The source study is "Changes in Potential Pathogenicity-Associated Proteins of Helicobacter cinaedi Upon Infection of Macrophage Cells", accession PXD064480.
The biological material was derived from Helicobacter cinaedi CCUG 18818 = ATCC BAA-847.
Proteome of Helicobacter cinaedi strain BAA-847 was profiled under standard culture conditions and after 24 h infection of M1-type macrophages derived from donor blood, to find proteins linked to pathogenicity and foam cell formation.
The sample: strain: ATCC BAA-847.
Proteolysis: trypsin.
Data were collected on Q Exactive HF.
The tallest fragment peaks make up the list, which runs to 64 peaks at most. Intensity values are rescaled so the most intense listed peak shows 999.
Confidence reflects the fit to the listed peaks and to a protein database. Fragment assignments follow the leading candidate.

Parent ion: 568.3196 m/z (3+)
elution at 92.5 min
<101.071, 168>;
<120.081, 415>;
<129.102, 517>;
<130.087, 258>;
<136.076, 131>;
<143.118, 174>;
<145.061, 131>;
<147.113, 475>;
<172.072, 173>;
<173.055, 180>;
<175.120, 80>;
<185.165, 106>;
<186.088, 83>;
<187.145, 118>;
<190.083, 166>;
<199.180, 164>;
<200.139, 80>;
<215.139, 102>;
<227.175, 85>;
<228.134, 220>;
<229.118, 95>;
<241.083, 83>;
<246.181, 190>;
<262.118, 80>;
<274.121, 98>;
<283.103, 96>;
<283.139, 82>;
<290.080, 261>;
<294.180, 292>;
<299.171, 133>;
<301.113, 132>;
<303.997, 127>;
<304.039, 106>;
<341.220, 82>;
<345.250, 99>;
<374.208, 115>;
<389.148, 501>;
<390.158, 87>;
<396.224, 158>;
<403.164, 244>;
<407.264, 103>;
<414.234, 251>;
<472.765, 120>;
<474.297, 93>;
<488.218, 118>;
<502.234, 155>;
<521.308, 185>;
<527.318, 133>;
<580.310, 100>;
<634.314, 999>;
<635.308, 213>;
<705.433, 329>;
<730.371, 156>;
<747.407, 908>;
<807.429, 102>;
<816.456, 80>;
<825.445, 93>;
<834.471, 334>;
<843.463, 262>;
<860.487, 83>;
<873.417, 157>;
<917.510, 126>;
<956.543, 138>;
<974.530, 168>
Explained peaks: y_1 +K (147.113), y_2 +V (246.181), y_3 +V (345.250), y_4 +E (474.297), y_5 +C(+57.02) (634.314), y_6 +I (747.407), y_6^2 (374.208), y_7 +L (860.487), y_8 +G (917.510), y_9 +G (974.530), b_2 +GD (173.055), b_4 +KI (414.234), b_5 +I (527.318), b_9 (843.463), b_10 +L (956.543), y_1-H2O (129.102), y_1-NH3 (130.087), y_6-NH3 (730.371), y_11-NH3^2 (580.310), b_3-H2O (283.139), b_4-H2O (396.224), b_9-H2O (825.445), a_2 (145.061), int IT-CO (187.145), int II-CO (199.180), int IT (215.139), int II (227.175), int GGL (228.134), int EV (229.118), int IC(+57.02) (274.121), int C(+57.02)E (290.080), int GGLI (341.220), int C(+57.02)EV (389.148), int IC(+57.02)E (403.164), int C(+57.02)EVV (488.218), int IC(+57.02)EV (502.234)
Possible peptides:
- GDKIITTGGLIC(+57.02)EVVK	near certain, 99%
Modifications: carbamidomethylation on C12; Molecular formula: C74H131N19O24S; Monoisotopic mass: 1701.9335 Da; Precursor mass error: +2.0 ppm; Backbone bonds with an ion: 12 of 15; Organism: Helicobacter cinaedi; Precursor neutral mass: 1701.937 Da; Residues whose order the peaks leave open: G1-D2, K3-I4